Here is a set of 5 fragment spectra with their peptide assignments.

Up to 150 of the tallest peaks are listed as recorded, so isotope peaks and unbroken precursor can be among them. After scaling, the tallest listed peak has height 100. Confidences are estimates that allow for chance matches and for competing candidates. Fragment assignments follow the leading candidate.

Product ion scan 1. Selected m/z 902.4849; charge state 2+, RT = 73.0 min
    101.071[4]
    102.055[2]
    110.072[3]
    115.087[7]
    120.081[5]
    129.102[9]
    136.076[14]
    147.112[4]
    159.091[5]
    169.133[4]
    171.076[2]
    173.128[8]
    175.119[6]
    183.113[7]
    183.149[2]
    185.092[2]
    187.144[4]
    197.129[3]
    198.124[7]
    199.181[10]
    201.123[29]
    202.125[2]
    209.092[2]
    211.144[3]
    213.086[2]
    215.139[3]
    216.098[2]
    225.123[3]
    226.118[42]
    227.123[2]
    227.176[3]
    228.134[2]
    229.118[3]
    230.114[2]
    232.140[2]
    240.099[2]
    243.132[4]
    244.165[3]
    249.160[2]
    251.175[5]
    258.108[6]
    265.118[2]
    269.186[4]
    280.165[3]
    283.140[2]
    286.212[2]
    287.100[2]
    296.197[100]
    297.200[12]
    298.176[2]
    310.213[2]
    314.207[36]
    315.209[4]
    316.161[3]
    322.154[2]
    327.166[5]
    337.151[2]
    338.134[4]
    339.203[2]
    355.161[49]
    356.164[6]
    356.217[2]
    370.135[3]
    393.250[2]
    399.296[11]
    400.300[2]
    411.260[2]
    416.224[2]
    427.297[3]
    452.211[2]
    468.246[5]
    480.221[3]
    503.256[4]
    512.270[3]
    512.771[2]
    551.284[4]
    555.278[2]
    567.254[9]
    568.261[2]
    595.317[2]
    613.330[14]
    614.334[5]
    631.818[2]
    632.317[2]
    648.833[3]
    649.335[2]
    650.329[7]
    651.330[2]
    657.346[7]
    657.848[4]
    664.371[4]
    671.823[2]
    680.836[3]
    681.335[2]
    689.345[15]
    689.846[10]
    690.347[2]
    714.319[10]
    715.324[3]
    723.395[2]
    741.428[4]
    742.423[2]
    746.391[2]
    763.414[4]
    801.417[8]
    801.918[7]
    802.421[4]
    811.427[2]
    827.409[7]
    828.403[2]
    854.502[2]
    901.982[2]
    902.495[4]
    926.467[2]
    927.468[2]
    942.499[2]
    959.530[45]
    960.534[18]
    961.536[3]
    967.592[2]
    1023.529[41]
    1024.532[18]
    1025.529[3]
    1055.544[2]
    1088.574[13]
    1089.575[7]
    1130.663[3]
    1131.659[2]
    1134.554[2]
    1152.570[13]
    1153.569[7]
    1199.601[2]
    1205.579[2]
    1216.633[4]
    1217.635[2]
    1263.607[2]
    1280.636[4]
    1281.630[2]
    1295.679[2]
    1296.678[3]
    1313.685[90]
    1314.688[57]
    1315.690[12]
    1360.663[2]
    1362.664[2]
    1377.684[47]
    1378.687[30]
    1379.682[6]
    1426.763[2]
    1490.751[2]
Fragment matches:
- 175.119: y1
- 322.154: y2
- 480.221: y4
- 567.254: y5
- 714.319: y6
- 827.409: y7
- 926.467: y8
- 1023.529: y9
- 512.270: y9++
- 1152.570: y10
- 1280.636: y11
- 1377.684: y12
- 689.345: y12++
- 1490.751: y13
- 201.123: b2
- 314.207: b3
- 427.297: b4
- 416.224: y4-CH4SO
- 650.329: y6-CH4SO
- 763.414: y7-CH4SO
- 959.530: y9-CH4SO
- 503.256: y9-H2O++
- 1088.574: y10-CH4SO
- 1134.554: y10-H2O
- 1216.633: y11-CH4SO
- 1263.607: y11-NH3
- 631.818: y11-H2O++
- 1313.685: y12-CH4SO
- 1360.663: y12-NH3
- 657.346: y12-CH4SO++
- 680.836: y12-NH3++
- 1426.763: y13-CH4SO
- 183.113: b2-H2O
- 296.197: b3-H2O
- 173.128: a2
- 286.212: a3
- 399.296: a4
- 169.133: internal-PV-CO
- 183.149: internal-IP-CO
- 197.129: internal-PV
- 198.124: internal-PQ-CO
- 199.181: internal-II-CO
- 211.144: internal-IP
- 226.118: internal-PQ
- 227.176: internal-II
- 230.114: internal-QE-CO
- 240.099: internal-QE-H2O
- 258.108: internal-QE
- 310.213: internal-PVL
- 337.151: internal-PQE-H2O
- 339.203: internal-IPQ
- 355.161: internal-PQE
- 411.260: internal-SIIP
- 452.211: internal-PQEP
- 468.246: internal-IPQE
- 551.284: internal-PQEPV
- 664.371: internal-PQEPVL
- 101.071: immonium Q
- 102.055: immonium E
- 120.081: immonium F
- 202.125: b2 iso1
- 227.123: internal-PQ iso1
- 297.200: b3-H2O iso1
- 315.209: b3 iso1
- 356.164: internal-PQE iso1
- 400.300: a4 iso1
- 512.771: y9++ iso1
- 568.261: y5 iso1
- 632.317: y11-H2O++ iso1
- 651.330: y6-CH4SO iso1
- 657.848: y12-CH4SO++ iso1
- 681.335: y12-NH3++ iso1
- 689.846: y12++ iso1
- 690.347: y12++ iso2
- 715.324: y6 iso1
- 927.468: y8 iso1
- 960.534: y9-CH4SO iso1
- 961.536: y9-CH4SO iso2
- 1024.532: y9 iso1
- 1025.529: y9 iso2
- 1089.575: y10-CH4SO iso1
- 1153.569: y10 iso1
- 1217.635: y11-CH4SO iso1
- 1281.630: y11 iso1
- 1314.688: y12-CH4SO iso1
- 1315.690: y12-CH4SO iso2
- 1378.687: y12 iso1
- 1379.682: y12 iso2
Top candidate: ISIIPQEPVLFSGTM(+15.99)R
Confidence in the match: secure, 99%

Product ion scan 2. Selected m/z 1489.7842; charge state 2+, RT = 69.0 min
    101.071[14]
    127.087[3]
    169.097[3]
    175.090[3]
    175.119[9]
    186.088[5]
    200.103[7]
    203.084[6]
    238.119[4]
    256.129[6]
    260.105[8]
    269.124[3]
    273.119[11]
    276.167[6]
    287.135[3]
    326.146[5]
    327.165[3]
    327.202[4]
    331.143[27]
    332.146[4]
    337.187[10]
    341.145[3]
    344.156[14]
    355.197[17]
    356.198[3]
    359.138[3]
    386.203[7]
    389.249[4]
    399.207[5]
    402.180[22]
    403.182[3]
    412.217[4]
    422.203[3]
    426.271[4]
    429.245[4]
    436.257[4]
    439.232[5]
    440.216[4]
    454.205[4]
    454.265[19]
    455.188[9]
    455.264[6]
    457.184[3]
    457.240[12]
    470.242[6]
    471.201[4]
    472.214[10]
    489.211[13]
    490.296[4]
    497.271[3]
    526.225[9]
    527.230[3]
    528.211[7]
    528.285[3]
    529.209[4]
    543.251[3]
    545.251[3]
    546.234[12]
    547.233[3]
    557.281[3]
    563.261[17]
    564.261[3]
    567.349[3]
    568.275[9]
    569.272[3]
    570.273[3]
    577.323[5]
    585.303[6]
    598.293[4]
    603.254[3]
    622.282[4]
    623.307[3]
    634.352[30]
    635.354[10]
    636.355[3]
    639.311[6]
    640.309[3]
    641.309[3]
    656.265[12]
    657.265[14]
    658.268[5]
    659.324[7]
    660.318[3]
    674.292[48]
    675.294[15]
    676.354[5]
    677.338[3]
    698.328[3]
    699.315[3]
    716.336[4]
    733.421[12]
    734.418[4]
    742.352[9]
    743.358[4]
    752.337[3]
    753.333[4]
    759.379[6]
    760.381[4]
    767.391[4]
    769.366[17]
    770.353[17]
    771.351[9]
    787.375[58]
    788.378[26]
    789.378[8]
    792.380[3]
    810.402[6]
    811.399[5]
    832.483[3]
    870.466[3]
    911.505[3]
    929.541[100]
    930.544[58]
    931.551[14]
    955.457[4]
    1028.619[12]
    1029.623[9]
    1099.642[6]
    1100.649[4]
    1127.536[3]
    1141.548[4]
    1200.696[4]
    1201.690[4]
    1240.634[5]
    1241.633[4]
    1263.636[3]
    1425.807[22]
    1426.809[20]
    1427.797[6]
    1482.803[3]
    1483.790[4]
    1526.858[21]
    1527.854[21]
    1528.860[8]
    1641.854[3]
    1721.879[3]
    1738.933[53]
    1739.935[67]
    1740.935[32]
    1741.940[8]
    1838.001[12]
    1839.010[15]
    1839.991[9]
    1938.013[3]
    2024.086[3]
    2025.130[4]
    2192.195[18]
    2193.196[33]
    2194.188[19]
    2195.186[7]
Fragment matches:
- 175.119: y1
- 276.167: y2
- 389.249: y3
- 490.296: y4
- 577.323: y5
- 634.352: y6
- 733.421: y7
- 832.483: y8
- 929.541: y9
- 1028.619: y10
- 1099.642: y11
- 1200.696: y12
- 1425.807: y14
- 1526.858: y15
- 1738.933: y17
- 1838.001: y18
- 2024.086: y20
- 2192.195: y22
- 203.084: b2
- 331.143: b3
- 402.180: b4
- 489.211: b5
- 546.234: b6
- 674.292: b7
- 787.375: b8
- 955.457: b10
- 1240.634: b13
- 471.201: b5-H2O
- 657.265: b7-NH3
- 769.366: b8-H2O
- 770.353: b8-NH3
- 175.090: a2
- 759.379: a8
- 169.097: internal-PA
- 186.088: internal-GQ
- 200.103: internal-QA
- 238.119: internal-PAS-H2O
- 256.129: internal-PAS
- 260.105: internal-MQ
- 269.124: internal-QAS-H2O
- 273.119: internal-SGQ
- 287.135: internal-QAS
- 327.165: internal-TPQ
- 344.156: internal-QASG
- 355.197: internal-PASV
- 386.203: internal-SGQI
- 454.265: internal-PASVV
- 497.271: internal-PQTAV
- 101.071: immonium Q
- 332.146: b3 iso1
- 356.198: internal-PASV iso1
- 403.182: b4 iso1
- 455.264: internal-PASVV iso1
- 547.233: b6 iso1
- 635.354: y6 iso1
- 636.355: y6 iso2
- 658.268: b7-NH3 iso1
- 675.294: b7 iso1
- 734.418: y7 iso1
- 760.381: a8 iso1
- 771.351: b8-NH3 iso1
- 788.378: b8 iso1
- 789.378: b8 iso2
- 930.544: y9 iso1
- 931.551: y9 iso2
- 1029.623: y10 iso1
- 1100.649: y11 iso1
- 1201.690: y12 iso1
- 1241.633: b13 iso1
- 1426.809: y14 iso1
- 1527.854: y15 iso1
- 1528.860: y15 iso2
- 1739.935: y17 iso1
- 1740.935: y17 iso2
- 1741.940: y17 iso3
- 1839.010: y18 iso1
- 2193.196: y22 iso1
- 2194.188: y22 iso2
- 2195.186: y22 iso3
Top candidate: AMQASGQIPASVVPDTPQTAVPVVGSTITR
Confidence in the match: secure, 99%

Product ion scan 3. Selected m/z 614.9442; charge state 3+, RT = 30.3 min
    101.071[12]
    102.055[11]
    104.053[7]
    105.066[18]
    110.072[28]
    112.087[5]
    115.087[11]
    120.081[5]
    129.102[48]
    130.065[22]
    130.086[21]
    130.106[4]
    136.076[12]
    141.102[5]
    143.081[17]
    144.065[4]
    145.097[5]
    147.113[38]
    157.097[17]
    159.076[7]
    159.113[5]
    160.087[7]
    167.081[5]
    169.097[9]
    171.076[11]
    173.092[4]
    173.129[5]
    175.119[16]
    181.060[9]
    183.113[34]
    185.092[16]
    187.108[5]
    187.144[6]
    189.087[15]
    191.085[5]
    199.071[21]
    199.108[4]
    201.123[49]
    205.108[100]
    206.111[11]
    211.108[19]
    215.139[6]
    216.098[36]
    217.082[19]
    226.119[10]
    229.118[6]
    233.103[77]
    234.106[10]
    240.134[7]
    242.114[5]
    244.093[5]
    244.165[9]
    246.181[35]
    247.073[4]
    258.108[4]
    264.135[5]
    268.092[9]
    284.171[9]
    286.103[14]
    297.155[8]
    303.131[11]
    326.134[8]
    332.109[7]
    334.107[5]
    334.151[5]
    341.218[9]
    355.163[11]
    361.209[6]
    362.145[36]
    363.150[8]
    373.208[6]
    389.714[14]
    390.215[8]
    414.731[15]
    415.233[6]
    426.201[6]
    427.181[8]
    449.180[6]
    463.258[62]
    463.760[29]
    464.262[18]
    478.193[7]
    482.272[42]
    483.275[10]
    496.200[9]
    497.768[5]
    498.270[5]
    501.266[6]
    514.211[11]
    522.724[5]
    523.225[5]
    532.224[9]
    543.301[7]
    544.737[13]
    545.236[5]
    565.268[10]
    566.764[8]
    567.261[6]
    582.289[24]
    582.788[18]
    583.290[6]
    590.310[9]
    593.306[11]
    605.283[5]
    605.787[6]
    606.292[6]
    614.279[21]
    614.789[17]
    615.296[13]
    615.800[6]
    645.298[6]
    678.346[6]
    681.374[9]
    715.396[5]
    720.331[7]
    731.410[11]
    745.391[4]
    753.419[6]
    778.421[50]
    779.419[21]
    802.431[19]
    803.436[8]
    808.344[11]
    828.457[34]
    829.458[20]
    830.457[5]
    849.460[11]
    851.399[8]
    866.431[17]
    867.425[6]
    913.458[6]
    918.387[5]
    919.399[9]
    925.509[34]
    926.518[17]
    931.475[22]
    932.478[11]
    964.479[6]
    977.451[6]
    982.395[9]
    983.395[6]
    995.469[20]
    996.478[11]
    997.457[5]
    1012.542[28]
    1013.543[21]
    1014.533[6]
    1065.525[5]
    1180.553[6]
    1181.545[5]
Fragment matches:
- 147.113: y1
- 284.171: y2
- 482.272: y4
- 681.374: y6
- 778.421: y7
- 389.714: y7++
- 849.460: y8
- 964.479: y9
- 1065.525: y10
- 1180.553: y11
- 229.118: b2
- 532.224: b5
- 129.102: y1-H2O
- 130.086: y1-NH3
- 464.262: y4-H2O
- 593.306: y5-NH3
- 297.155: y5-NH3++
- 211.108: b2-H2O
- 326.134: b3-H2O
- 427.181: b4-H2O
- 514.211: b5-H2O
- 102.055: a1
- 201.123: a2
- 240.134: internal-APA
- 332.109: internal-DTD
- 334.107: internal-SMD
- 355.163: internal-DAPA
- 101.071: immonium Q
- 104.053: immonium M
- 110.072: immonium H
- 130.106: y1-H2O iso1
- 390.215: y7++ iso1
- 483.275: y4 iso1
- 779.419: y7 iso1
Top candidate: EVDTSMDTDAPAQPTHK
Confidence in the match: secure, 99%

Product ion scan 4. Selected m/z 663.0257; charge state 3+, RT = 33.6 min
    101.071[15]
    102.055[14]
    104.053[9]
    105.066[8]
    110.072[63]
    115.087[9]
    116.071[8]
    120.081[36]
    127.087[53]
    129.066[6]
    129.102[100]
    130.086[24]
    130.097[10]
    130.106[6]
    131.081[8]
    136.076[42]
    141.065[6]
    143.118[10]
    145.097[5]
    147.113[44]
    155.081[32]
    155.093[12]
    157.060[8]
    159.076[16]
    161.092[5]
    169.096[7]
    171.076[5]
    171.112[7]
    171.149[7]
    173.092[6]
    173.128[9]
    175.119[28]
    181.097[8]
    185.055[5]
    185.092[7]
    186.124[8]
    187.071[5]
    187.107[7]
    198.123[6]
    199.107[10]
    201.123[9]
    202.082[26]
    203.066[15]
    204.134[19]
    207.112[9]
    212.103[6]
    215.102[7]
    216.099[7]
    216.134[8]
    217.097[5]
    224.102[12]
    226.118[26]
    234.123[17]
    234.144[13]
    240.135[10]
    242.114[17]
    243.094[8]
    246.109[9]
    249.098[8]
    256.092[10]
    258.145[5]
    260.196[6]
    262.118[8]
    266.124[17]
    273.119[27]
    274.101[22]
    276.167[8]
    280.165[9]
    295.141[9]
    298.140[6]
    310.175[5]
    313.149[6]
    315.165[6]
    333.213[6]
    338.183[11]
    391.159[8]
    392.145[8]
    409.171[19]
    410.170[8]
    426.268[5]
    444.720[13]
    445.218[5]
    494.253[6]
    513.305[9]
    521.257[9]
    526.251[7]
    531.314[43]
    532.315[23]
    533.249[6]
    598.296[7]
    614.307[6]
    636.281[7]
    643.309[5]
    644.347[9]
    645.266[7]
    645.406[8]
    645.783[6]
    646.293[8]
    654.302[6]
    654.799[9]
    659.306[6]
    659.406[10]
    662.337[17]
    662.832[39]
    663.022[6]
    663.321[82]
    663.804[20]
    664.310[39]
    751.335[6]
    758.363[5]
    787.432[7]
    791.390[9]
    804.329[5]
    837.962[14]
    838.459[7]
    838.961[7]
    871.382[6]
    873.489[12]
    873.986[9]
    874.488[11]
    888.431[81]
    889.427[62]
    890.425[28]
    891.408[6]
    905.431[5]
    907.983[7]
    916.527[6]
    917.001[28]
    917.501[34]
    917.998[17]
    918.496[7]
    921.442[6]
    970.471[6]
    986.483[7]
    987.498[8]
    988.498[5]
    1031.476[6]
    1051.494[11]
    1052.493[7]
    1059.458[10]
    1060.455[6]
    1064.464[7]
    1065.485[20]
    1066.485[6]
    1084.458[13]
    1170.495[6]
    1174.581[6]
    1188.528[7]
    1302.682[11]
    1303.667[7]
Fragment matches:
- 147.113: y1
- 234.144: y2
- 333.213: y3
- 531.314: y5
- 659.406: y6
- 787.432: y15++
- 837.962: y16++
- 873.489: y17++
- 917.001: y18++
- 155.081: b2
- 242.114: b3
- 313.149: b4
- 970.471: b10
- 129.102: y1-H2O
- 130.086: y1-NH3
- 216.134: y2-H2O
- 513.305: y5-H2O
- 907.983: y18-H2O++
- 224.102: b3-H2O
- 295.141: b4-H2O
- 127.087: a2
- 663.022: precursor+++
- 240.135: internal-SAV-H2O
- 258.145: internal-SAV
- 426.268: internal-VKPT
- 104.053: immonium M
- 130.106: y1-H2O iso1
- 532.315: y5 iso1
- 838.459: y16++ iso1
- 838.961: y16++ iso2
- 873.986: y17++ iso1
- 874.488: y17++ iso2
- 917.501: y18++ iso1
- 917.998: y18++ iso2
- 918.496: y18++ iso3
Top candidate: GPSATTRPAMTSAVKPTVSK
Confidence in the match: probable, 90%

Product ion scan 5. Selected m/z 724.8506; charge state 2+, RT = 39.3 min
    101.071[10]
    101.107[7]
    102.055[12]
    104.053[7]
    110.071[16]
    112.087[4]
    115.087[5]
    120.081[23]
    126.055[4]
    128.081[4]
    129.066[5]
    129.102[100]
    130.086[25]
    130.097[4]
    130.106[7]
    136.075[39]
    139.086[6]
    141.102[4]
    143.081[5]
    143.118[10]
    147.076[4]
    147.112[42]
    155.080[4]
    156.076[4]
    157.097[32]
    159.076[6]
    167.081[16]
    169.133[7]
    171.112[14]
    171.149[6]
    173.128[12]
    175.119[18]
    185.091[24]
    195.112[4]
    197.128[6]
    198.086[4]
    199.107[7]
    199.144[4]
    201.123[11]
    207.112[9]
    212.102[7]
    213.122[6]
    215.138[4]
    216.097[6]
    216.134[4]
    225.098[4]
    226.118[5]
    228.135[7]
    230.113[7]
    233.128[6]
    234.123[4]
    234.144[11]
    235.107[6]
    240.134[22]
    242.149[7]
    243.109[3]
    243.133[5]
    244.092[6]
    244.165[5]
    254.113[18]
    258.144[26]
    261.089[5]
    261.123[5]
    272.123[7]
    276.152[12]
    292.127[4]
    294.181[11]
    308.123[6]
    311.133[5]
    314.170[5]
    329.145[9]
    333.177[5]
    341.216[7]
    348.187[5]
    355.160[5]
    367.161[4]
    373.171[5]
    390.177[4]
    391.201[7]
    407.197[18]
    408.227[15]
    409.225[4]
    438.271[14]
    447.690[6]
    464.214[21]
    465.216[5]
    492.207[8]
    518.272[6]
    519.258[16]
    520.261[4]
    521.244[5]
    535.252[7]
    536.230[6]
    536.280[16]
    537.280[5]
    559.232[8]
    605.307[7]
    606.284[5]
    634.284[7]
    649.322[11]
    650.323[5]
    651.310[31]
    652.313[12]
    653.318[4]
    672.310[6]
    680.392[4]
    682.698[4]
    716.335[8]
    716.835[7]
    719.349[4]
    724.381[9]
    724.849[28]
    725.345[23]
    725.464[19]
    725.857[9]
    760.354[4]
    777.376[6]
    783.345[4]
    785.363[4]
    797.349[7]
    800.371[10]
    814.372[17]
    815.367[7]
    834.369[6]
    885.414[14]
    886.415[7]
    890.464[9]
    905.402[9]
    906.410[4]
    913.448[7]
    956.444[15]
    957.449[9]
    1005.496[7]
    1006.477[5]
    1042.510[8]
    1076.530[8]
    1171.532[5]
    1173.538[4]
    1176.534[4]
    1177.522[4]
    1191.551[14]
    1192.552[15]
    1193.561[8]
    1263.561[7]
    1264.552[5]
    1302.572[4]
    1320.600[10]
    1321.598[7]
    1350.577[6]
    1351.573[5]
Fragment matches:
- 147.112: y1
- 276.152: y2
- 407.197: y3
- 536.230: y4
- 649.322: y5
- 777.376: y6
- 890.464: y7
- 1005.496: y8
- 1076.530: y9
- 1191.551: y10
- 1320.600: y11
- 258.144: b2
- 373.171: b3
- 559.232: b5
- 672.310: b6
- 800.371: b7
- 913.448: b8
- 1042.510: b9
- 1173.538: b10
- 1302.572: b11
- 129.102: y1-H2O
- 130.086: y1-NH3
- 760.354: y6-NH3
- 240.134: b2-H2O
- 355.160: b3-H2O
- 783.345: b7-NH3
- 101.107: a1
- 716.335: precursor-NH3++
- 724.849: precursor++
- 101.071: immonium Q
- 102.055: immonium E
- 104.053: immonium M
- 130.106: y1-H2O iso1
- 650.323: y5 iso1
- 716.835: precursor-NH3++ iso1
- 725.345: precursor++ iso1
- 1192.552: y10 iso1
- 1193.561: y10 iso2
- 1321.598: y11 iso1
Top candidate: KEDADLQLEMEK
Confidence in the match: secure, 99%

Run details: The sample material stems from Drosophila melanogaster. The protein sample was treated with trypsin for digestion. Recorded with HCD fragmentation (instrument: Q Exactive).